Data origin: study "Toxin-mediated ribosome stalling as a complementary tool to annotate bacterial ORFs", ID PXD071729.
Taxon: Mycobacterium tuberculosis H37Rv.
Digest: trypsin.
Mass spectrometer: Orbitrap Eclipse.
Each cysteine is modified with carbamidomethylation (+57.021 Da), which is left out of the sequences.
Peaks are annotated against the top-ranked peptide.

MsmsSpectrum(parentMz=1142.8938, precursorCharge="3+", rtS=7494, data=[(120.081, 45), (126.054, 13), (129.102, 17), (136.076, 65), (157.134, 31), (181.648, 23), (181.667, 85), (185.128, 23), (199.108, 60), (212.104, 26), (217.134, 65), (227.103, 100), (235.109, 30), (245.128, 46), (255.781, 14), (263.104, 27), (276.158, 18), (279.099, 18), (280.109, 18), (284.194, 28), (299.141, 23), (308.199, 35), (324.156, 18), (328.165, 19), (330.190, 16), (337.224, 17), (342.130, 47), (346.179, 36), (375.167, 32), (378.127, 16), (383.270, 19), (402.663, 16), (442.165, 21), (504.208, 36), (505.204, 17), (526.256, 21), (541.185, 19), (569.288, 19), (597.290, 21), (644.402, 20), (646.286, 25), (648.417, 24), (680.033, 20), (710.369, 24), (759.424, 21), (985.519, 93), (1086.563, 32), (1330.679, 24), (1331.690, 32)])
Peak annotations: y2 +EK 276.158, y6 644.402, y7 +D 759.424, y9 +PE 985.519, y10 +T 1086.563, y12 +PF 1330.679, b3 +LGI 284.194, b7 648.417, y1-H2O 129.102, internal PPI 308.199, internal PEP 324.156, internal PFT-H2O 328.165, internal PED 342.130, internal PFT 346.179, internal DFD 378.127, internal PEDLAA 597.290, Imm-F 120.081, Imm-Y 136.076, y12 13C 1331.690
Proposed peptides:
  LGIGPPITDGFYYDFDVPEPFTPEDLAALEK (probable)
Molecular formula: C162H232N32O50 | Monoisotopic mass: 3425.6595 Da | Error: +0.0 ppm | Intensity explained: 40% | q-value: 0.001 | From protein: Threonine--tRNA ligase (thrS, P9WFT5) | Location: 105-135 | Taxon: Mycobacterium tuberculosis